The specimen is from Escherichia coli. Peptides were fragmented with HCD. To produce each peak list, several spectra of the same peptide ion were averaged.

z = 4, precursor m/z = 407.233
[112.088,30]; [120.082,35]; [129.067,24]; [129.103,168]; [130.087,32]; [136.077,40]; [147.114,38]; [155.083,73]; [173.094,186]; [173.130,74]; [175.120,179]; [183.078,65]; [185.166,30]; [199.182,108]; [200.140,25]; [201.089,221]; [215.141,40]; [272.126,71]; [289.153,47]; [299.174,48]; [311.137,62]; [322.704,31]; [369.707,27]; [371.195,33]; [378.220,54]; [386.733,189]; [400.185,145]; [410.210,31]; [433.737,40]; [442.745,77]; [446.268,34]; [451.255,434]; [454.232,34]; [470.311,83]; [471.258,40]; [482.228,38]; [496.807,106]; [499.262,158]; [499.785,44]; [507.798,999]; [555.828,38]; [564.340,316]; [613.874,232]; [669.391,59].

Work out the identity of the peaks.
175.120 (y1 +R), 322.704 (y5++), 386.733 (y6++ +Q), 451.255 (y7++ +E), 507.798 (y8++ +I), 564.340 (y9++ +I), 613.874 (y10++ +V), 201.089 (b2 +AE), 272.126 (b3 +A), 400.185 (b4 +Q), 378.220 (y6-NH3++), 442.745 (y7-NH3++), 555.828 (y9-NH3++), 669.391 (y11-NH3++), 183.078 (b2-H2O), 482.228 (b5-NH3), 173.094 (a2), 299.174 (internal-AQV), 371.195 (internal-IEQ), 112.088 (immonium R-NH3)

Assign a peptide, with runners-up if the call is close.
AEAQVIIEQANKRR
Confidence: 99%

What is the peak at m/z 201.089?
m/z 201.089 corresponds to b2, i.e. the first 2 residues (AE), charge 1+.